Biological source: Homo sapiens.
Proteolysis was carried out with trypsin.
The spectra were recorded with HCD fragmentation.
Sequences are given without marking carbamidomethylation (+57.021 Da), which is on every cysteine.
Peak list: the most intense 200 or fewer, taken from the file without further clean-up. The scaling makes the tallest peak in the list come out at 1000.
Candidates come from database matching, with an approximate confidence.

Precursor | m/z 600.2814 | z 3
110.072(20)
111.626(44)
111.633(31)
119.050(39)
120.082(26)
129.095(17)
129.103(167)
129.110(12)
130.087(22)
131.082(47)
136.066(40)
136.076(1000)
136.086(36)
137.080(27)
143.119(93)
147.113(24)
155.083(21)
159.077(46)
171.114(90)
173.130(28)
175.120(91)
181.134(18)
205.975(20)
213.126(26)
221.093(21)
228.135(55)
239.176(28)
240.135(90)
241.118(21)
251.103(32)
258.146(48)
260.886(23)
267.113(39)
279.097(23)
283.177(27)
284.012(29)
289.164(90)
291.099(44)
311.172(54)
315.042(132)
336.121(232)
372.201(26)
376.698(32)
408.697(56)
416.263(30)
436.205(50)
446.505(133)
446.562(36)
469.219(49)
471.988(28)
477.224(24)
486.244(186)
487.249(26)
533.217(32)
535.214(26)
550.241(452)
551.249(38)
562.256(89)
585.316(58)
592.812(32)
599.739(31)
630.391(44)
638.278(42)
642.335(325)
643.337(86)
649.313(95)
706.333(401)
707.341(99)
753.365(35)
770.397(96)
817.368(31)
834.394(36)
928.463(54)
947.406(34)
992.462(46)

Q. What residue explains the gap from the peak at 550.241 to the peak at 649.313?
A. A residue mass of 99.068, that of valine (V), matches the observed gap of 99.072.

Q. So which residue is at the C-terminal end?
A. The residue is arginine (R).

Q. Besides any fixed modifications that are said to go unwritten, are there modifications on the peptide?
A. Yes, the following: oxidation on M15.

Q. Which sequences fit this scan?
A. DGYMGIGLSAQGVNM(+15.99)NR
Posterior probability: 99%

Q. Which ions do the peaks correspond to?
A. 131.08 (internal-SA-CO), 136.08 (imm Y), 137.08 (imm Y M+1), 143.12 (internal-GI-CO), 159.08 (internal-SA), 171.11 (internal-GI), 175.12 (y1), 221.09 (internal-GY), 228.14 (internal-GIG), 240.14 (internal-GLS-H2O), 258.15 (internal-GLS), 267.11 (y4-NH3++), 289.16 (y2), 336.12 (b3), 372.20 (y3-CH4SO), 436.21 (y3), 486.24 (y4-CH4SO), 487.25 (y4-CH4SO M+1), 533.22 (y4-NH3), 550.24 (y4), 551.25 (y4 M+1), 585.32 (y5-CH4SO), 642.34 (y6-CH4SO), 643.34 (y6-CH4SO M+1), 649.31 (y5), 706.33 (y6), 707.34 (y6 M+1), 770.40 (y7-CH4SO), 817.37 (y7-NH3), 834.39 (y7), 928.46 (y9-CH4SO), 992.46 (y9)

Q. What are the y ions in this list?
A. y1, y2, y3, y4, y5, y6, y7 and y9.

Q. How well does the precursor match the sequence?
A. The calculated m/z comes out at 600.2785, for an error of +4.8 ppm.

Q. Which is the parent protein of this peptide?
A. Ran-binding protein 10 (RANBP10, Q6VN20), residues 115 to 131 (shared; other genes: 1).